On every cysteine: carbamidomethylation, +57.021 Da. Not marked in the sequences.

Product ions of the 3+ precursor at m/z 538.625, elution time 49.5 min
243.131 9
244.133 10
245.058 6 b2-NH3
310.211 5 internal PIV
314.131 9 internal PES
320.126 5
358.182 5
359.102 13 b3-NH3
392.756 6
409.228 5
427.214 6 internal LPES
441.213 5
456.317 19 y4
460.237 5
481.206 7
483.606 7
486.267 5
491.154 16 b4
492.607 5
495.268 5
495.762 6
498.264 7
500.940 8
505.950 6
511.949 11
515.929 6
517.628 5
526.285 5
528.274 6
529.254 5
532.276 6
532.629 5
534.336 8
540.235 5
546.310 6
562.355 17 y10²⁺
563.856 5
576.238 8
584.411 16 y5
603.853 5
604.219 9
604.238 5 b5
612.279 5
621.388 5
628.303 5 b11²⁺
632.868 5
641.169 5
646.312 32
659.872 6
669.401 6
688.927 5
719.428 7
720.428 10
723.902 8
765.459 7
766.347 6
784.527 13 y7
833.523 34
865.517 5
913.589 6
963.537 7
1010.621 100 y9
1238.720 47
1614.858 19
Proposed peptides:
- NM(ox)NDLPESIKPIVK, 0.99
Modifications: oxidation on M2
Chemical formula: C70H120N18O23S
Theoretical neutral mass: 1612.8494 Da
Intensity explained: 35%
From protein: ATP synthase subunit alpha (atpA, A5FL34)
Location: 320-333
Neutral mass: 1612.853 Da
Order not shown by the fragments: N1-D4, P6-E7, S8-I9, I12-K14

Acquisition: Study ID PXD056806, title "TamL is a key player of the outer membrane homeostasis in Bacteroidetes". The sample derives from Flavobacterium johnsoniae. Sample conditions: medium: CYE medium. For digestion, trypsin was used. Run on timsTOF Pro.